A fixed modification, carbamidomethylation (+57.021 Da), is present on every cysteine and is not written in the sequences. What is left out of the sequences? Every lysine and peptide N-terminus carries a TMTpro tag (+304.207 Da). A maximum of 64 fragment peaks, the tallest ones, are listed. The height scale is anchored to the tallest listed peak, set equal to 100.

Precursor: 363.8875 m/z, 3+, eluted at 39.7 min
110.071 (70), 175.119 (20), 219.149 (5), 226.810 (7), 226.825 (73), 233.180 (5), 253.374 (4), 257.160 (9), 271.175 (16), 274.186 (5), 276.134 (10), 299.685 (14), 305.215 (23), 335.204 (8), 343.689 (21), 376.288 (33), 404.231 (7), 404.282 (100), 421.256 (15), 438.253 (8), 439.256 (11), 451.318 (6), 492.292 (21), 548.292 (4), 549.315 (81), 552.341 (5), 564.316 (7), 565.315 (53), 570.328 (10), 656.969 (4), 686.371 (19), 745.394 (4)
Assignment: VHGAFVR (99%)
PTMs: only the fixed ones | Calculated mass: 1088.6416 Da | Precursor error: -0.8 ppm | Order taken from the database: none
Explained peaks: 110.071 = H immonium | 175.119 = y1 | 257.160 = y2-NH3 | 271.175 = b2 2+ | 274.186 = y2 | 276.134 = int(GAF) | 299.685 = b3 2+ | 305.215 = cleaved tag | 335.204 = b4 2+ | 343.689 = y6 2+ | 376.288 = a1 | 404.231 = y3-NH3 | 404.282 = b1 | 421.256 = y3 | 492.292 = y4 | 549.315 = y5 | 686.371 = y6

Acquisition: Proteolytic enzyme: trypsin. These spectra were measured on Orbitrap Fusion Lumos.